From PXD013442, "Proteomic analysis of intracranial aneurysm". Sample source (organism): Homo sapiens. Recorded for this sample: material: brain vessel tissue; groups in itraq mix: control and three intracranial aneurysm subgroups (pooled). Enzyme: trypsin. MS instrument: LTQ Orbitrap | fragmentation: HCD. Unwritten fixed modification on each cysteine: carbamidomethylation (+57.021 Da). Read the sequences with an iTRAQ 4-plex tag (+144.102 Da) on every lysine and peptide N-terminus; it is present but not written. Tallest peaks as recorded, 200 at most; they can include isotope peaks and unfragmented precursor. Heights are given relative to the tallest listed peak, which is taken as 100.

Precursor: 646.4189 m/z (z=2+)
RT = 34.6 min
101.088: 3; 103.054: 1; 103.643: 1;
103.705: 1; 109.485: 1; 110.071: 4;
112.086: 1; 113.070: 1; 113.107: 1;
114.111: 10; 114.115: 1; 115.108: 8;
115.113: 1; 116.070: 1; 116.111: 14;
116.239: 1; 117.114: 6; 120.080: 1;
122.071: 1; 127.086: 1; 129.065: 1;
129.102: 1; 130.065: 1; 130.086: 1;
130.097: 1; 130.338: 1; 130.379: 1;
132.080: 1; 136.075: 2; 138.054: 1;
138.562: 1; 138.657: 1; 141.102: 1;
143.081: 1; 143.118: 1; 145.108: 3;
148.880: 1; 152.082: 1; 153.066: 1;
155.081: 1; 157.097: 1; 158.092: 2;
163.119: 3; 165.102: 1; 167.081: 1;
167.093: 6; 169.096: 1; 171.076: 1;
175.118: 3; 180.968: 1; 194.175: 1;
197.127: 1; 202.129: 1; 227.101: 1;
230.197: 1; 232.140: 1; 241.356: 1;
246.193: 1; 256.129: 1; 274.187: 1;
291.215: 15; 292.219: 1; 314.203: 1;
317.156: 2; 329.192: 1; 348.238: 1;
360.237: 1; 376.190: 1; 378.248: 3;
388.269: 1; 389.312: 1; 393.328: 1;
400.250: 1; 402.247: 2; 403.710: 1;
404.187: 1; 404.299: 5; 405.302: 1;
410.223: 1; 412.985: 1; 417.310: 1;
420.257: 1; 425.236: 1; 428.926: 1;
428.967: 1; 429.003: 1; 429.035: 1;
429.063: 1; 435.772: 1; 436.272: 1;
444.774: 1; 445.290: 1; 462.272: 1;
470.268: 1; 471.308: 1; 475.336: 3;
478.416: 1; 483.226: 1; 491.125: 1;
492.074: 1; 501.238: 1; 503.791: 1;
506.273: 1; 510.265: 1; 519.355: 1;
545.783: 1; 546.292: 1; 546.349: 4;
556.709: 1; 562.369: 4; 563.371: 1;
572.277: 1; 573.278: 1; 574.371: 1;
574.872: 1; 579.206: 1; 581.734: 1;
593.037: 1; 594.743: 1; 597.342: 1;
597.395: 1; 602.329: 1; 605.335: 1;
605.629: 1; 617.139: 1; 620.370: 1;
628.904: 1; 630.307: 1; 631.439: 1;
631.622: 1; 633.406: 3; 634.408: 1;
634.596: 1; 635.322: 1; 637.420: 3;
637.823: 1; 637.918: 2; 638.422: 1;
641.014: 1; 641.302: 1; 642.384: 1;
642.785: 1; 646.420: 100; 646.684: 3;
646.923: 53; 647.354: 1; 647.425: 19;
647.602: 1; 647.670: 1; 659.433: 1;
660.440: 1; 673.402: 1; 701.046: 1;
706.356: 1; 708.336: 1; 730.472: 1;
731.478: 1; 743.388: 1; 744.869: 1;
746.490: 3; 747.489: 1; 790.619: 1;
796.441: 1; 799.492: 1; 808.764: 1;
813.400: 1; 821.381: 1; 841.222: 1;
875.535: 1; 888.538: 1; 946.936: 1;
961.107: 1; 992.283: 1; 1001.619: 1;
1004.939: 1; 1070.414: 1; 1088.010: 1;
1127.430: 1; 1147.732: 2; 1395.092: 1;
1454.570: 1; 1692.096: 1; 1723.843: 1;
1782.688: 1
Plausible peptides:
* KELASALK: 99%
PTMs: only the fixed ones
Elemental formula: C50[13C]9H106N13[15N]3O15
Bond coverage: 7 of 7
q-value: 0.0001
Order taken from the database: none
Peak identities:
mz,ion
646.420,parent 2+
646.923,parent 2+ isotope
647.425,parent 2+ 2nd isotope
291.215,y1
116.111,reporter
114.111,reporter
115.108,reporter
117.114,reporter
404.299,y2
562.369,y4
546.349,b2
633.406,y5
475.336,y3
145.108,cleaved tag
746.490,y6
637.420,parent-H2O 2+
637.918,parent-H2O 2+ isotope
292.219,y1 isotope
875.535,y7
747.489,y6 isotope
799.492,b5-H2O
730.472,b4
1001.619,b7
417.310,b1
563.371,y4 isotope
659.433,b3
631.439,a3
115.113,reporter
888.538,b6
634.408,y5 isotope
660.440,b3 isotope
731.478,b4 isotope
400.250,b5-H2O 2+
274.187,y1-NH3
444.774,b6 2+
638.422,parent-H2O 2+ 2nd isotope
435.772,b6-H2O 2+
405.302,y2 isotope
114.115,reporter
389.312,a1
436.272,b6-H2O 2+ isotope